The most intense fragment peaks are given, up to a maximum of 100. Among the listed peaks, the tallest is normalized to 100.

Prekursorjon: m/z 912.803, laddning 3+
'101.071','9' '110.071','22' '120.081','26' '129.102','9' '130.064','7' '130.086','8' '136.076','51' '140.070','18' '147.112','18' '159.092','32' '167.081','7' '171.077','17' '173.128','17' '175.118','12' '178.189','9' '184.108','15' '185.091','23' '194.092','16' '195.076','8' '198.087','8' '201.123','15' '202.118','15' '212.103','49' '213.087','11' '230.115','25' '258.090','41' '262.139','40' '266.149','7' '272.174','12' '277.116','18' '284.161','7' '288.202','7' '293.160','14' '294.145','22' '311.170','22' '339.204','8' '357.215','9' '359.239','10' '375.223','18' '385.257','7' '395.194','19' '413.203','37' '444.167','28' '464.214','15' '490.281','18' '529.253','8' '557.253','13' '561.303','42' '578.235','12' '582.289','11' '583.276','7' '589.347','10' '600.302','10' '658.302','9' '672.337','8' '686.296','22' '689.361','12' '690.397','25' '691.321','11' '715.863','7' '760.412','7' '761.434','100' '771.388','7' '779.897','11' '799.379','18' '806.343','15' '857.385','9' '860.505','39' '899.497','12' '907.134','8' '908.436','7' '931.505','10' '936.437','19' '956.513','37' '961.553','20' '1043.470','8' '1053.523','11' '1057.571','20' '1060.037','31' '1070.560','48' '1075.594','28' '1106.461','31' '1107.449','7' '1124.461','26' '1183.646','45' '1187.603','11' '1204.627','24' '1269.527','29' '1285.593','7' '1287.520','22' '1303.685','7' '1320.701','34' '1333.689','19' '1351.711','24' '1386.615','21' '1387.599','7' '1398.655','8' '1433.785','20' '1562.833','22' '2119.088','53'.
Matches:
#1 QTVTSTPC(+57.02)WIELHLNGPLQWLDK - high
Modified residues: carbamidomethylation on C8; Formula: C124H190N32O36S; Theoretical neutral mass: 2735.3741 Da; Explained intensity: 49%; Cleavages seen: 15 of 22; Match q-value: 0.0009; Residues the ladder does not order: Q1-T2, V3-T6, P7-C8, W9-I10, P17-L18
Assigned peaks:
m/z 147.112: y1
m/z 262.139: y2
m/z 375.223: y3
m/z 561.303: y4
m/z 689.361: y5
m/z 899.497: y7
m/z 956.513: y8
m/z 1070.560: y9
m/z 1183.646: y10
m/z 1320.701: y11
m/z 1433.785: y12
m/z 1562.833: y13
m/z 931.505: y15++
m/z 2119.088: y17
m/z 1060.037: y17++
m/z 230.115: b2
m/z 129.102: y1-H2O
m/z 130.086: y1-NH3
m/z 357.215: y3-H2O
m/z 672.337: y5-NH3
m/z 1053.523: y9-NH3
m/z 1303.685: y11-NH3
m/z 212.103: b2-H2O
m/z 213.087: b2-NH3
m/z 311.170: b3-H2O
m/z 413.203: b4-NH3
m/z 600.302: b6-H2O
m/z 857.385: b8-H2O
m/z 1043.470: b9-H2O
m/z 1285.593: b11-H2O
m/z 1398.655: b12-H2O
m/z 101.071: a1
m/z 202.118: a2
m/z 907.134: precursor-NH3+++
m/z 173.128: TV-CO internal
m/z 201.123: TV internal
m/z 258.090: PC(+57.02) internal
m/z 339.204: PLQ internal
m/z 444.167: PC(+57.02)W internal
m/z 557.253: PC(+57.02)WI internal
m/z 686.296: PC(+57.02)WIE internal
m/z 799.379: PC(+57.02)WIEL internal
m/z 110.071: H immonium
m/z 159.092: W immonium
Probable co-eluting peptide: YNYHLDSSGSYVFENTVATVMALR (3+), giving y1 175.118, y2 288.202, y3 359.239, y4 490.281, b4 578.235, y5 589.347, y6 690.397, b5 691.321, y7 761.434, b6 806.343, y8 860.505, y9 961.553, y10 1075.594, b10 1124.461, y11 1204.627, b11 1287.520

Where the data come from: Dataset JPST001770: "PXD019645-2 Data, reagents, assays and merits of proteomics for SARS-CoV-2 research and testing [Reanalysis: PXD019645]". Enzyme used for proteolysis: trypsin. Acquisition was done on Orbitrap Fusion Lumos.